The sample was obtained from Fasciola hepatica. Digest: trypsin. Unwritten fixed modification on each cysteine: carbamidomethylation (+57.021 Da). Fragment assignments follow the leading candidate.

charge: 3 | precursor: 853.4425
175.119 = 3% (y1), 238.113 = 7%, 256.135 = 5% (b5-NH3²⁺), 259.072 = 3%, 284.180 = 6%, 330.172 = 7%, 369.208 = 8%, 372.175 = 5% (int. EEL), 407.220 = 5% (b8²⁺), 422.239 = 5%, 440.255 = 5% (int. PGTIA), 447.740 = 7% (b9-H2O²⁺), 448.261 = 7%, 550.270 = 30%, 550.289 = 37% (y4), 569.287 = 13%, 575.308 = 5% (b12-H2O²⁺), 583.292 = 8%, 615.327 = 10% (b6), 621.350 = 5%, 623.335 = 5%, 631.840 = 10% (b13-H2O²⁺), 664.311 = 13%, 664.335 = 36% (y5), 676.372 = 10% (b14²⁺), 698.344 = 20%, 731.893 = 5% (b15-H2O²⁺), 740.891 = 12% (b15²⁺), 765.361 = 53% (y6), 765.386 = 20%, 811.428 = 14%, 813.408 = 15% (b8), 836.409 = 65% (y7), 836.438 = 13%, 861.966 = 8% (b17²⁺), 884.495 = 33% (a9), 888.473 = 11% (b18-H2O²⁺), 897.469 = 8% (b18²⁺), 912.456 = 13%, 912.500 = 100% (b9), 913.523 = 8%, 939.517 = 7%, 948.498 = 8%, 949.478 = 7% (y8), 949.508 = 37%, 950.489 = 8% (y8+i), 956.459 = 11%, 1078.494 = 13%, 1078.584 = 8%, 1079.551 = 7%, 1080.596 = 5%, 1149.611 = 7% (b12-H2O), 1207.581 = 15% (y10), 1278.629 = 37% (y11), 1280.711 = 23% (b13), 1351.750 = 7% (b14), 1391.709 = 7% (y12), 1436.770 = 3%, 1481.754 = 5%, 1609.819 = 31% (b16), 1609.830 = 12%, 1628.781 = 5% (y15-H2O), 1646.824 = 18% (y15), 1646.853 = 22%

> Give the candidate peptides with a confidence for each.
LRGSNSPTVPGTIAEELATNPFMR
Probability correct: 99%

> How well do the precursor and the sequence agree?
The computed m/z is 853.4392; the error is therefore +3.8 ppm.

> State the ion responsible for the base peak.
m/z 912.500 represents b9, namely the first 9 residues (LRGSNSPTV), charge 1+.